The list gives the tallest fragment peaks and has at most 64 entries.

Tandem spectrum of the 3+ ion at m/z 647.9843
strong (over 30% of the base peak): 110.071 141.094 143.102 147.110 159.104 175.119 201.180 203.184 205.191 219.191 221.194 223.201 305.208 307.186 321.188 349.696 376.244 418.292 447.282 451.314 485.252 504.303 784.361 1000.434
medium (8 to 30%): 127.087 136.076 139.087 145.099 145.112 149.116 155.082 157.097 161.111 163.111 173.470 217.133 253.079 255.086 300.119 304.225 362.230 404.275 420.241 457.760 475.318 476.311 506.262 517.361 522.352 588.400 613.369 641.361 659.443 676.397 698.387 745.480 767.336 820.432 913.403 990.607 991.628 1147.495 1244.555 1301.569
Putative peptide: [iTRAQ8plex]-AAGHGPFSEPSDFYR
Est. probability: 99%
Alternatives: none in contention
PTMs: an iTRAQ 8-plex tag on the N-terminus
Elemental formula: C81[13C]7H124N23[15N]O26
Error: -0.7 ppm
Share of listed intensity explained: 41%
Stretches of unproven order: P10-D12, F13-Y14
Labelled peaks: 110.071 [imm H] | 504.303 [b3] | 784.361 [y6] | 485.252 [y3] | 376.244 [b1] | 349.696 [b5++] | 447.282 [b2] | 1000.434 [y8] | 321.188 [b4++] | 175.119 [y1] | 613.369 [a4] | 136.076 [imm Y] | 698.387 [b5] | 641.361 [b4] | 300.119 [internal PSD] | 1244.555 [y10] | 1147.495 [y9] | 767.336 [y6-NH3] | 506.262 [b8-H2O++] | 1301.569 [y11] | 913.403 [y7] | 476.311 [a3]

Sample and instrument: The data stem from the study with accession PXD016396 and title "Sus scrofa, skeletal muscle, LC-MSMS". The sample originates from Sus scrofa domesticus. Experimental condition: run type: fraction series; strain: Duroc x Landrace x Large White crossbred; material: longissimus dorsi skeletal muscle; multiplexed diets: control (1.31% lysine), lysine deficiency (0.83% lysine), lysine rescue, pooled reference; fraction: 14. The protease here was trypsin. Setup: Orbitrap Fusion, HCD.